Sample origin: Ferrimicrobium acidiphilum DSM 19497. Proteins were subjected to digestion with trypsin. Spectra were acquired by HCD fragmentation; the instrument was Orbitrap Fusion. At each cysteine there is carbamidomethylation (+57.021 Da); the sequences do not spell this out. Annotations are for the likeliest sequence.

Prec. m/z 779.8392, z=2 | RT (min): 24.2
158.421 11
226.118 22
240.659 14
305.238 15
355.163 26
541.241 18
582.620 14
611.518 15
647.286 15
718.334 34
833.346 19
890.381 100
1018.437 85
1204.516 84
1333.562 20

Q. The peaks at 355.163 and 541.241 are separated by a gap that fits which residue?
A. The residue mass of tryptophan (W) is 186.079, which matches the gap of 186.078.

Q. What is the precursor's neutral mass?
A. 1557.664 Da, i.e. (m/z − 1.00728) × 2.

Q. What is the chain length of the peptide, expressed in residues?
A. 14 amino acid residues.

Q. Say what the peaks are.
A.
- y8, 890.381
- y9, 1018.437
- y10, 1204.516
- y6, 718.334
- b4, 355.163
- b3, 226.118
- y11, 1333.562
- y7, 833.346
- b5, 541.241
- y5, 647.286

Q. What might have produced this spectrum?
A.
  GPAEWQGDAQSCPR [high]

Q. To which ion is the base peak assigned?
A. The peak at m/z 890.381 is assigned to y8, which represents the last 8 residues (GDAQSCPR), charge 1+.

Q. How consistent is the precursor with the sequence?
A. Calculation gives m/z 779.8388, hence an error of +0.5 ppm.

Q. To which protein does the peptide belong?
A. Lipid II isoglutaminyl synthase (glutamine-hydrolyzing) subunit MurT (murC1, A0A0D8FTW2), residues 186 to 199.

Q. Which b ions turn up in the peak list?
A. b3, b4 and b5.